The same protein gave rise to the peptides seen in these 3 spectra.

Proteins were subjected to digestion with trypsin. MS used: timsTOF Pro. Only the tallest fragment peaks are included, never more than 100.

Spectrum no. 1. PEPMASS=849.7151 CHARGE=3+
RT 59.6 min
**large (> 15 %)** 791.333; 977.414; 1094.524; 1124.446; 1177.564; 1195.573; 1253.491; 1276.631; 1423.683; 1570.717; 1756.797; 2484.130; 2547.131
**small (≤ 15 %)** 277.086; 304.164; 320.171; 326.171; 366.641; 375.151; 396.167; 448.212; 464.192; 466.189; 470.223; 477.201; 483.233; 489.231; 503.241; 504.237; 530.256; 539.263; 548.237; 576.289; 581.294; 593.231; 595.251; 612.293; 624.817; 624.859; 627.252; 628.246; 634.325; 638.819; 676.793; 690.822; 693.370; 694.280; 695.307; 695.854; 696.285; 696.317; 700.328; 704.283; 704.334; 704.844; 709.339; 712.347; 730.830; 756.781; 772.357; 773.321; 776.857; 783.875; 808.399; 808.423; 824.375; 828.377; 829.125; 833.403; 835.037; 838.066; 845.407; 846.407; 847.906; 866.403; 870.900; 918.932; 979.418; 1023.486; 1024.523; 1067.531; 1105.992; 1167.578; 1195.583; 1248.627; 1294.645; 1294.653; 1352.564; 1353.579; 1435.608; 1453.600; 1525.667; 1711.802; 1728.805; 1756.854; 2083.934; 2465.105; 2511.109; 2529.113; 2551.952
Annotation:
- y2+, 304.164
- y3+, 464.192
- y4+, 593.231
- y5+, 694.280
- y6+, 791.333
- y6++, 396.167
- y7+, 977.414
- y8+, 1124.446
- y9+, 1253.491
- y9++, 627.252
- y10+, 1352.564
- y11+, 1453.600
- b2+, 320.171
- b3+, 483.233
- b5+, 693.370
- b6+, 808.399
- b8+, 1023.486
- b9+, 1094.524
- b10+, 1195.573
- b11+, 1294.645
- b12+, 1423.683
- b12++, 712.347
- b13+, 1570.717
- b14+, 1756.797
- b17+, 2083.934
- y6-H2O+, 773.321
- y9-CH4SO++, 595.251
- y11-H2O+, 1435.608
- b8-H2O++, 503.241
- b10-H2O+, 1177.564
- b11-H2O+, 1276.631
- b11-H2O++, 638.819
- b13-H2O++, 776.857
- a10+, 1167.578
- a14+, 1728.805
- prec-CH4SO+++, 828.377
- prec+, 2547.131
- int EM(ox), 277.086
- int PLD, 326.171
- int TVEM(ox), 477.201
- int YPLD, 489.231
Potential peptides:
  YRYPLDSQATVEM(ox)WPTEC(cam)ER [0.99]

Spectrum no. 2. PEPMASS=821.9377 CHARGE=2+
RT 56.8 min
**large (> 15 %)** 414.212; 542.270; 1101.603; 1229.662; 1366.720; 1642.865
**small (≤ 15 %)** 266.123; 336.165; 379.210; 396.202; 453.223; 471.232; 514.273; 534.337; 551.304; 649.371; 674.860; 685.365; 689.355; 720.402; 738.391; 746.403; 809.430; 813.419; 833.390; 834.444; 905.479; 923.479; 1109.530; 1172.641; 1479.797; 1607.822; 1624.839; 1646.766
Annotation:
- y4+, 534.337
- y5+, 649.371
- y6+, 720.402
- y7+, 834.444
- y8+, 905.479
- y10+, 1101.603
- y10++, 551.304
- y11+, 1172.641
- y12+, 1229.662
- y13+, 1366.720
- y14+, 1479.797
- b3+, 414.212
- b4+, 471.232
- b5+, 542.270
- b7+, 738.391
- b8+, 809.430
- b9+, 923.479
- b11+, 1109.530
- y13-H2O++, 674.860
- b3-H2O+, 396.202
- b4-H2O+, 453.223
- a5+, 514.273
- prec-NH3++, 813.419
- prec+, 1642.865
- int HGA, 266.123
- int IHGA, 379.210
Potential peptides:
  YIHGAPVANADVFLR [0.99]

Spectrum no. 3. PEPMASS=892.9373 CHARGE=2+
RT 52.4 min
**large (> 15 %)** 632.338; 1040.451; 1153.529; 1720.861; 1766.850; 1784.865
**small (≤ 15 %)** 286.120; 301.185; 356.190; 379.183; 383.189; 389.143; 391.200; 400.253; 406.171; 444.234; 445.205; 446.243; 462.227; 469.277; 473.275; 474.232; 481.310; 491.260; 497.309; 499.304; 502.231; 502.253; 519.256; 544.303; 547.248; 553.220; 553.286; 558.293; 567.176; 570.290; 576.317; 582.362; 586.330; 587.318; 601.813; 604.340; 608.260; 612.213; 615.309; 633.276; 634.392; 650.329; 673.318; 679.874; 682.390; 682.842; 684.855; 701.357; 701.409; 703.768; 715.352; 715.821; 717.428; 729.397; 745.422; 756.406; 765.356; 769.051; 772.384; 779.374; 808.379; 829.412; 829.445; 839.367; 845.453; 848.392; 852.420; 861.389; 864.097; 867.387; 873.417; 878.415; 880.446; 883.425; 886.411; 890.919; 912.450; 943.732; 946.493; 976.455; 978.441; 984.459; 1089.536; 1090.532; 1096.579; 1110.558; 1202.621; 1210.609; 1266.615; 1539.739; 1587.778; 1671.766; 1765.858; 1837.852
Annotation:
- y5+, 650.329
- y6+, 765.356
- y9+, 1040.451
- y10+, 1153.529
- y11+, 1266.615
- y12++, 715.352
- y13++, 779.374
- y15+, 1671.766
- b4+, 356.190
- b5+, 519.256
- b6+, 632.338
- b7+, 745.422
- y5-CH4SO+, 586.330
- y6-CH4SO+, 701.357
- y8-CH4SO+, 829.412
- y9-CH4SO+, 976.455
- y10-CH4SO+, 1089.536
- y11-CH4SO+, 1202.621
- y13-H2O+, 1539.739
- b5-NH3+, 502.231
- b6-NH3+, 615.309
- a5+, 491.260
- a6+, 604.340
- a7+, 717.428
- prec+, 1784.865
- int GGQY, 406.171
Potential peptides:
  IGGQYLIM(ox)GADSM(ox)QIR [0.99]
Probable co-eluting peptide: LEVC(cam)ATYTYGQPVPGK [z=2] - y3+ 301.185, y4+ 400.253, y5+ 497.309, y7+ 682.390, y8+ 845.453, y9+ 946.493, y11+ 1210.609

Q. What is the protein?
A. Complement C5 (c5, A0A8C7QHH6, Oncorhynchus mykiss).